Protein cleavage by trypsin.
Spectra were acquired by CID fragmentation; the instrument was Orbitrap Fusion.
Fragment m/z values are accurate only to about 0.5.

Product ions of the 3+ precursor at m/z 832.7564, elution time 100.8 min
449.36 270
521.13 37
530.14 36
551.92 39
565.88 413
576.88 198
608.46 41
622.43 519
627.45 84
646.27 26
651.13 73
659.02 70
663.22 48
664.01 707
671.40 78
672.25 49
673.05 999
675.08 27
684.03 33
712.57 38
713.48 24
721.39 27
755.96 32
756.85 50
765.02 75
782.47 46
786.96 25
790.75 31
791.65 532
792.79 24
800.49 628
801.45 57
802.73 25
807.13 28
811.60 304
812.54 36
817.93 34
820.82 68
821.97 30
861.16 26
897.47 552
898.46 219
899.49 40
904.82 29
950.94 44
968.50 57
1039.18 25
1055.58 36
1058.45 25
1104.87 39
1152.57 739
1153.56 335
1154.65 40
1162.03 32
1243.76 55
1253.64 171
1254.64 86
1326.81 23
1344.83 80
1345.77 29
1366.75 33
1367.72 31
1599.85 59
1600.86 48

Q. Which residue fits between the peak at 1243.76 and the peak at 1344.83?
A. Gap of 101.07 observed, consistent with residue mass 101.05 for threonine (T).

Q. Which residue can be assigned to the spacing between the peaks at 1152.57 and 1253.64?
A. For a gap of 101.07, the match is threonine (T), with residue mass 101.05.

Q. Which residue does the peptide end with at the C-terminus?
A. Arginine, i.e. R.

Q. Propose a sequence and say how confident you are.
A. (tmtpro)-AHASPFSGALTPSAPPGPEMNR (99%)

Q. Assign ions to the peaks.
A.
* 449.36 = y8++ or b6-H2O++
* 565.88 = b9++
* 576.88 = y11++
* 622.43 = b10++
* 627.45 = y12++
* 646.27 = y5
* 664.01 = b11-H2O++
* 671.40 = b4
* 673.05 = b11++
* 684.03 = y13++
* 721.39 = b12++
* 755.96 = b13-H2O++
* 765.02 = b13++
* 791.65 = y16++
* 800.49 = y7 or b14++
* 897.47 = y8
* 898.46 = y8 13C
* 968.50 = y9
* 1039.18 = b19++
* 1055.58 = y10
* 1152.57 = y11
* 1153.56 = y11 13C
* 1243.76 = b10
* 1253.64 = y12
* 1254.64 = y12 13C
* 1344.83 = b11
* 1345.77 = b11 13C
* 1366.75 = y13
* 1367.72 = y13 13C
* 1599.85 = b14
* 1600.86 = b14 13C

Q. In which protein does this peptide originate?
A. Protein transport protein Sec16A (SEC16A, O15027), residues 119 to 140.

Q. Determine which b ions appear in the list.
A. b4, b9, b10, b11, b12, b13, b14 and b19.

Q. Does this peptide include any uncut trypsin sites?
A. None were missed.

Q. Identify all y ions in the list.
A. y5, y8, y9, y10, y11, y12, y13 and y16.